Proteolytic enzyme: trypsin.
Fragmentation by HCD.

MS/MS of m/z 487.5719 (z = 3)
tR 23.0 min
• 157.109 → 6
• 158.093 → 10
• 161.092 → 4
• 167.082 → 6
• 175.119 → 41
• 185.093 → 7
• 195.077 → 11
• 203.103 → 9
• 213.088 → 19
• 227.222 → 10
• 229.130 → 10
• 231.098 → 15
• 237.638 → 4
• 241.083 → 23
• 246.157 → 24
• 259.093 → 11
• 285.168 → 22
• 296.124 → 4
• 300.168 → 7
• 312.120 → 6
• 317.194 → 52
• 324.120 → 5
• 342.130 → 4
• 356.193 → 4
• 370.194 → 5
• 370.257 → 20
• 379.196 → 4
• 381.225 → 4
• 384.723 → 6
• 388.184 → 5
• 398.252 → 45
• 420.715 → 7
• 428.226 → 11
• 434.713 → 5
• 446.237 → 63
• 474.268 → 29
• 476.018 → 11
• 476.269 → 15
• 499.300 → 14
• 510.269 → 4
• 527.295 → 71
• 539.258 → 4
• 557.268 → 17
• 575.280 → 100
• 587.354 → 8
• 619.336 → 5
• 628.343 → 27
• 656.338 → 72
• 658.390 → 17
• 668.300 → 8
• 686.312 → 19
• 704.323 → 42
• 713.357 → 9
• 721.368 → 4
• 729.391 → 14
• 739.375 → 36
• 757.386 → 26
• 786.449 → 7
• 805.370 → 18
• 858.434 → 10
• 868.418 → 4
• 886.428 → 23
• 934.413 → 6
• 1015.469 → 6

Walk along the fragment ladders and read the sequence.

The neutral mass of the precursor (m/z 487.5719, 3+) is 1459.694 Da.

Starting from water plus a proton (19.018), the y series reads from the C-terminus:
y1 175.119: +156.101 = R
y2 246.157: +71.038 = A
y3 317.194: +71.037 = A
y4 446.237: +129.043 = E
y5 575.280: +129.043 = E
y6 704.323: +129.043 = E
y7 805.370: +101.047 = T
y8 934.413: +129.043 = E
Last y -> MH+ (whole peptide): 526.29 = a stretch that the mass alone does not identify

b ladder (N-terminus first), start = proton (1.007):
b2 285.168: +284.161 = a gap (could be Q + R, in either order)
b3 398.252: +113.084 = L/I
b4 527.295: +129.043 = E
b5 656.338: +129.043 = E
b6 757.386: +101.048 = T
b7 886.428: +129.042 = E
b8 1015.469: +129.041 = E

Partial sequence: [284.161]LEETEEEAAR. I and L are not distinguished.

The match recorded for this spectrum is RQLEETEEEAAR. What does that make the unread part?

RQ weighs 284.160, for the gap of 284.161.
Its calculated mass is 1459.690 Da, and the precursor gives 1459.694.

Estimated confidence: high
What each peak is: y1 (175.119), y2 (246.157), y3 (317.194), y4 (446.237), y5 (575.280), y6 (704.323), y7 (805.370), y8 (934.413), b2 (285.168), b3 (398.252), b4 (527.295), b5 (656.338), b6 (757.386), b6(2+) (379.196), b7 (886.428), b8 (1015.469), y1-18 (157.109), y1-17 (158.093), y2-17 (229.130), y3-17 (300.168), y4-18 (428.226), y5-18 (557.268), y6-18 (686.312), b3-17 (381.225), b4-17 (510.269), b6-18 (739.375), b6-18(2+) (370.194), b7-18 (868.418), b7-18(2+) (434.713), a3 (370.257), a4 (499.300), a5 (628.343), a6 (729.391), a7 (858.434), internal-ET-28 (203.103), internal-ET-18 (213.088), internal-ET (231.098), internal-EE-18 (241.083), internal-EE (259.093)